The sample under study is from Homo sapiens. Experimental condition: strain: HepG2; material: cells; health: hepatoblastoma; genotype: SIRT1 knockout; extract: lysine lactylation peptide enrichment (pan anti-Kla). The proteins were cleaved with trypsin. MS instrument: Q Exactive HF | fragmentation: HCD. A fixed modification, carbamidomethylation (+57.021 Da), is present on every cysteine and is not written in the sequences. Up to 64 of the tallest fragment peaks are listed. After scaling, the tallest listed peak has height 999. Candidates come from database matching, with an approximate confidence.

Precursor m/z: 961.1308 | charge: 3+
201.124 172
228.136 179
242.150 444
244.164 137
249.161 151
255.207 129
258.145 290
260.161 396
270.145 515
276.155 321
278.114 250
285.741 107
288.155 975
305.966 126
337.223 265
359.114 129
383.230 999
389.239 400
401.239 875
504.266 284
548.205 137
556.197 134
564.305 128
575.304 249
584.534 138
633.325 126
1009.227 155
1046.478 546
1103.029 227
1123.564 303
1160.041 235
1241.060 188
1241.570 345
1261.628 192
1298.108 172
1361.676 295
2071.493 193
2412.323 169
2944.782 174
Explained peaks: 276.155 -> y2+ +EK, 389.239 -> y3+ +I, 504.266 -> y4+ +D, 575.304 -> y5+ +A, 1123.564 -> y10+, 1361.676 -> y12+ +TH, 288.155 -> b2+ +K(lac)S, 401.239 -> b3+ +I, 201.124 -> b3++, 564.305 -> b4+ +Y, 258.145 -> y2-H2O+, 270.145 -> b2-H2O+, 383.230 -> b3-H2O+, 260.161 -> a2+, 228.136 -> internal-NL, 278.114 -> internal-YN
Best match: K(lac)SIYNLNEDEELTHYGQSLADIEK (40%); alternatively another sequence or form (60%)
Neutral mass: 2880.371 Da